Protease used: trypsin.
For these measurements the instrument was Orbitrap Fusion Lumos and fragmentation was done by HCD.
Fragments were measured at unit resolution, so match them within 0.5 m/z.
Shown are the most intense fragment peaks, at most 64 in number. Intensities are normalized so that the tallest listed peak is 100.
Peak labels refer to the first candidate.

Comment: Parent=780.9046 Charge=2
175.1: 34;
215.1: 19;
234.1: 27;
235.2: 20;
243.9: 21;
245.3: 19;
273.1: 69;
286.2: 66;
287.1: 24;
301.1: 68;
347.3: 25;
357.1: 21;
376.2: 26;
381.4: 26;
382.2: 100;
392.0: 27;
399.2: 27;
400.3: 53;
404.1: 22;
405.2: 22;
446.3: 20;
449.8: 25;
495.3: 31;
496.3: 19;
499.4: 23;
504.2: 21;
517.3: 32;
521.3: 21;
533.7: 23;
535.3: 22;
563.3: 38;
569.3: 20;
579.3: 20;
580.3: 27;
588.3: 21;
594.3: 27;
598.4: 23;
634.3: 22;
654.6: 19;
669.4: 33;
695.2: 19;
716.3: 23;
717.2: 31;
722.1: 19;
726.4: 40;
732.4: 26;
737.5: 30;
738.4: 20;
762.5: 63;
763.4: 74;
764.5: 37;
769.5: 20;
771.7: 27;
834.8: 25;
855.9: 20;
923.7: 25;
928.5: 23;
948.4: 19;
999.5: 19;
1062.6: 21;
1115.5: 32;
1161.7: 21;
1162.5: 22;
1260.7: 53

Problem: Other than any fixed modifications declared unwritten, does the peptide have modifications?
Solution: Modifications to report: none.

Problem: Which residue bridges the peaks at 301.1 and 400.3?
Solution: A gap of 99.2 fits valine (V), residue mass 99.1.

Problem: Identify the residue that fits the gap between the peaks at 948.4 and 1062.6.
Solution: Taking the difference yields 114.2, in agreement with asparagine (N), residue mass 114.0.

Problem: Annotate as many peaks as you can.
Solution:
234.1  y2 +SK
347.3  y3 +L
446.3  y4 +V
732.4  y7 +SAQ
948.4  y9 +ES
1062.6  y10 +N
1161.7  y11 +V
1260.7  y12 +V
301.1  b2 +HY
400.3  b3 +V
1115.5  b10
382.2  b3-H2O
273.1  a2

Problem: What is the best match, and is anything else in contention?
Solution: HYVVNESSAQVLSK - 99%